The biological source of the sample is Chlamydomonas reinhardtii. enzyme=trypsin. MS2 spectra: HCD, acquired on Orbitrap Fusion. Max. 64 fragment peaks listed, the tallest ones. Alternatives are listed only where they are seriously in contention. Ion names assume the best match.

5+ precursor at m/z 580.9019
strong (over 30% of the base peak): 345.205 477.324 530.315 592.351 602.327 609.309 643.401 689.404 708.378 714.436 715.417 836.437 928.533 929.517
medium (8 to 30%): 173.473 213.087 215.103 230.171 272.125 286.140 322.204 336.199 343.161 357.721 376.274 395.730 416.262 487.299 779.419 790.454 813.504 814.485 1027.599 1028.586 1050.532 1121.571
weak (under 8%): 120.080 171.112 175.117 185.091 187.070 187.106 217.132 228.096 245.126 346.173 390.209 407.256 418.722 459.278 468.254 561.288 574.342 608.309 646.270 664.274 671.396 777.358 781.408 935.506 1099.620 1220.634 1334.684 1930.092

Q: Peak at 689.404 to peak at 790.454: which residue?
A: The spacing comes out at 101.050. That corresponds to threonine (T), residue mass 101.048.

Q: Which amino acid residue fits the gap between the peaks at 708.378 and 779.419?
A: That is a gap of 71.041, so it matches alanine (A) (residue mass 71.037).

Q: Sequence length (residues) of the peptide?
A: 23 residues long.

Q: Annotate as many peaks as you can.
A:
- 376.274: y1 +K(tmt)
- 477.324: y2 +T
- 592.351: y3 +D
- 689.404: y4 +P
- 345.205: y4^2
- 790.454: y5 +T
- 395.730: y5^2
- 609.309: b3 +(tmt)-YTD
- 708.378: b4 +V
- 779.419: b5 +A
- 836.437: b6 +G
- 935.506: b7 +V
- 1050.532: b8 +D
- 1121.571: b9 +A
- 1220.634: b10 +V
- 1334.684: b11 +N
- 574.342: y3-18
- 671.396: y4-18
- 336.199: y4-18^2
- 171.112: VA internal
- 185.091: PD-28 internal
- 187.070: DA internal
- 187.106: DV-28 internal
- 213.087: PD internal
- 215.103: DV internal
- 272.125: GVD internal
- 286.140: DVA internal
- 343.161: DVAG internal
- 664.274: PFTSC(cam)A internal
- 120.080: immonium F
- 230.171: tag ion

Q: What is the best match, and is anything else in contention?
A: (tmt)-YTDVAGVDAVNPFTSC(cam)ALTPDTK(tmt), probability 0.99